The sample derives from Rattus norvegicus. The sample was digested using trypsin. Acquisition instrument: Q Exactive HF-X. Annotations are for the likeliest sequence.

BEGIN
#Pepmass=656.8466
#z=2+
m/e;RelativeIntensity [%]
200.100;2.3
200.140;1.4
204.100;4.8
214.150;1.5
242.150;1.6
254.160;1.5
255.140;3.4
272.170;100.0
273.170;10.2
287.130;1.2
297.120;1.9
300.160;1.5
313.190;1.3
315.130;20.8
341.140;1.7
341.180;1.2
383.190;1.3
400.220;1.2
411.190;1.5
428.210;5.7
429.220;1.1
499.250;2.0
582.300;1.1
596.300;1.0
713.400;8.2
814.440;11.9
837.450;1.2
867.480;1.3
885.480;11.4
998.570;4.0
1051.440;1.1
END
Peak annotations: 242.150 [internal QL], 254.160 [y2-H2O], 272.170 [y2], 287.130 [a3], 297.120 [b3-H2O], 315.130 [b3], 400.220 [a4], 411.190 [b4-NH3], 428.210 [b4], 499.250 [b5], 713.400 [y7], 814.440 [y8], 867.480 [y9-H2O], 885.480 [y9], 998.570 [y10]
Likeliest peptide: DAQLATGGIVDPR (90%)
Molecular formula: C55H93N17O20
Theoretical neutral mass: 1311.6783 Da
Precursor mass error: +0.3 ppm
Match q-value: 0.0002
From protein: Plectin (Plec, P30427)
Species: Rattus norvegicus
Measured neutral mass: 1311.679 Da
Termini: one end was not made by the enzyme
Order taken from the database: D1-Q3, G7-D11, P12-R13